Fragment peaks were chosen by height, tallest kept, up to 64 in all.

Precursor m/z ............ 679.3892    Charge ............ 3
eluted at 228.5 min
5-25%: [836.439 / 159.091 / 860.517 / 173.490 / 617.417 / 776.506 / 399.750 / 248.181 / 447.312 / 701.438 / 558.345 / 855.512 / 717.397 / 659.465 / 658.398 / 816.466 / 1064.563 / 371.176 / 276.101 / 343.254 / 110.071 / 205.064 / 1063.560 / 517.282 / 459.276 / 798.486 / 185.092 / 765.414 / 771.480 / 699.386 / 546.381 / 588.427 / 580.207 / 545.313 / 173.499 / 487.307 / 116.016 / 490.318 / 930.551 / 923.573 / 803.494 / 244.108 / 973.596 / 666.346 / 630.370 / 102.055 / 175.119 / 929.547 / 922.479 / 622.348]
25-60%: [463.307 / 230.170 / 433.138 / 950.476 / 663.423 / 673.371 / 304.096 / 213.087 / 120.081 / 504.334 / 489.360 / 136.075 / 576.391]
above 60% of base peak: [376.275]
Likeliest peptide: (tmt)-AGTVDYNIIGWLQK(tmt)
Confidence: very high, 99%
Modifications: a TMT 6/10/11-plex tag on the N-terminus and a TMT 6/10/11-plex tag on K14
Share of listed intensity explained: 40%
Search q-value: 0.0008
Observed mass: 2035.146 Da
Peak annotations: y1 = 376.275; cleaved tag = 230.170; b7 = 950.476; b5 = 673.371; y2 = 504.334; immonium Y = 136.075; b6 = 836.439; immonium W = 159.091; y5 = 860.517; y3 = 617.417; b4 = 558.345; b8 isotope = 1064.563; b8 = 1063.560; b3 = 459.276; y6++ = 487.307; y4 = 803.494; y6 = 973.596; a7 = 922.479

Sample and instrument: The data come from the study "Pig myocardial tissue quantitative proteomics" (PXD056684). The sample was sourced from Sus scrofa domesticus. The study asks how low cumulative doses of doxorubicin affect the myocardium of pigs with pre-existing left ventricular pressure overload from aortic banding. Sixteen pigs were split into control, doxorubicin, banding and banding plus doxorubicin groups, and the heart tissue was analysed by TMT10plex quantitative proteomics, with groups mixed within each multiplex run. Conditions of this sample: strain: Large White; material: myocardial tissue. Proteolysis: trypsin. Fragment spectra were generated by HCD and measured on Orbitrap Fusion.